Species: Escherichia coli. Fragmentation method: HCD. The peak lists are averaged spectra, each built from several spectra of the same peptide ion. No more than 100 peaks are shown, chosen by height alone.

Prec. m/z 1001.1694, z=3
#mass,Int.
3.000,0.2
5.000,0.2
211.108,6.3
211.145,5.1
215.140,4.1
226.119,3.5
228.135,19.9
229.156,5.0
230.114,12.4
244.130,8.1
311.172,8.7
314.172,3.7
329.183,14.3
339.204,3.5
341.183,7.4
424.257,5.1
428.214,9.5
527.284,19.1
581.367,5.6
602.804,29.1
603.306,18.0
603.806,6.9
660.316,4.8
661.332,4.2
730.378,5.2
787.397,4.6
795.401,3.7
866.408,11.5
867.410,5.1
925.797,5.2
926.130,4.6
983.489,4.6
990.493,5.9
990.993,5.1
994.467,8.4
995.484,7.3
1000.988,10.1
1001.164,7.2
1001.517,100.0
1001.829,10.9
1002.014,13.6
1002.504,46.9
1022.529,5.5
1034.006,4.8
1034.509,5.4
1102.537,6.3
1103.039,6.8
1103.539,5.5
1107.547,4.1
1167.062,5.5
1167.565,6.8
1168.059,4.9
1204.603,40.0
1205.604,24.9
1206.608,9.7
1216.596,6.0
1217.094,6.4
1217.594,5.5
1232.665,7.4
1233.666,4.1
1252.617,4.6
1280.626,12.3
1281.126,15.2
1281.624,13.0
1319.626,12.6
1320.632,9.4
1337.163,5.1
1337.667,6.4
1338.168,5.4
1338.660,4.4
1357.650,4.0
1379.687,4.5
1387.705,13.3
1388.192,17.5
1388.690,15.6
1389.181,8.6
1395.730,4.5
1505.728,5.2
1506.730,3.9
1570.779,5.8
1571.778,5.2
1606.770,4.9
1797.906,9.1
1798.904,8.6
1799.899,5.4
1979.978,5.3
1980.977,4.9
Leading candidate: VQTLGAVEHSPLYTSVDPLQSMSREEK
ID confidence: near certain
Monoisotopic mass: 3000.4863 Da
Matched intensity: 58%
Order taken from the database: V1-Q2, G5-A6, P11-L12, S15-V16, S21-K27
Fragment annotation: 866.408 (y7) | 994.467 (y8) | 1107.547 (y9) | 1204.603 (y10) | 602.804 (y10(2+)) | 1319.626 (y11) | 660.316 (y11(2+)) | 1505.728 (y13) | 1606.770 (y14) | 1979.978 (y17) | 990.493 (y17(2+)) | 1034.006 (y18(2+)) | 1102.537 (y19(2+)) | 1167.062 (y20(2+)) | 1216.596 (y21(2+)) | 1280.626 (y23(2+)) | 1337.163 (y24(2+)) | 228.135 (b2) | 329.183 (b3) | 1022.529 (b10) | 1232.665 (b12) | 1395.730 (b13) | 1797.906 (b17) | 211.108 (b2-NH3) | 311.172 (b3-H2O) | 424.257 (b4-H2O) | 1001.164 (parent(3+)) | 211.145 (internal PL) | 215.140 (internal TL) | 230.114 (internal QT) | 339.204 (internal PLQ) | 603.306 (y10(2+) iso1) | 603.806 (y10(2+) iso2) | 867.410 (y7 iso1) | 990.993 (y17(2+) iso1) | 995.484 (y8 iso1) | 1034.509 (y18(2+) iso1) | 1103.039 (y19(2+) iso1) | 1103.539 (y19(2+) iso2) | 1167.565 (y20(2+) iso1) | 1168.059 (y20(2+) iso2) | 1205.604 (y10 iso1) | 1206.608 (y10 iso2) | 1217.094 (y21(2+) iso1) | 1217.594 (y21(2+) iso2) | 1233.666 (b12 iso1) | 1281.126 (y23(2+) iso1) | 1281.624 (y23(2+) iso2) | 1320.632 (y11 iso1) | 1337.667 (y24(2+) iso1) | 1338.168 (y24(2+) iso2) | 1338.660 (y24(2+) iso3) | 1506.730 (y13 iso1) | 1798.904 (b17 iso1) | 1799.899 (b17 iso2) | 1980.977 (y17 iso1)